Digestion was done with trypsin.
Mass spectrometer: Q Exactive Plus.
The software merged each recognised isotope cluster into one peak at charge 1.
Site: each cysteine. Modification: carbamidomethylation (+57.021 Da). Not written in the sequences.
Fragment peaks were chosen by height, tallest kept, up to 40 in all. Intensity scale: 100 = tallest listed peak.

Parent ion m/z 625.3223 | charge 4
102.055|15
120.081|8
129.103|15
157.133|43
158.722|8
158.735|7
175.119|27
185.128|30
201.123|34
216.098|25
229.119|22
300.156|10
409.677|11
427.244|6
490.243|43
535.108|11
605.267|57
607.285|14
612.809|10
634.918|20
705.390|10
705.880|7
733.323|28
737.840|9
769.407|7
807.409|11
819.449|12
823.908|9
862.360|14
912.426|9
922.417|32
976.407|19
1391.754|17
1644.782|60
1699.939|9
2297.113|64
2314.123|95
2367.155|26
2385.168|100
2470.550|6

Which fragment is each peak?
immonium E = 102.055, a2 = 157.133, y1 = 175.119, b2 = 185.128, y3 = 490.243, y4 = 605.267, b13 2+ = 705.390, y5 = 733.323, b7 = 769.407, y6 = 862.360, y7 = 976.407, b13-H2O = 1391.754, y19-NH3 = 2297.113, y19 = 2314.123, y20-H2O = 2367.155, y20 = 2385.168

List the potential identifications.
LAALRDEPSKVQTLNEQDWER
Probability correct: 0.99
Could also be: -

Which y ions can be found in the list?
y1, y3, y4, y5, y6, y7, y19 and y20.

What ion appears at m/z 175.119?
The m/z 175.119 peak is y1, meaning the last residue (R), charge 1+.

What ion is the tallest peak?
m/z 2385.168, ion y20, the last 20 residues (AALRDEPSKVQTLNEQDWER), charge 1+.

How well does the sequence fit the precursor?
m/z calculated: 625.3213. Resulting error: +1.6 ppm.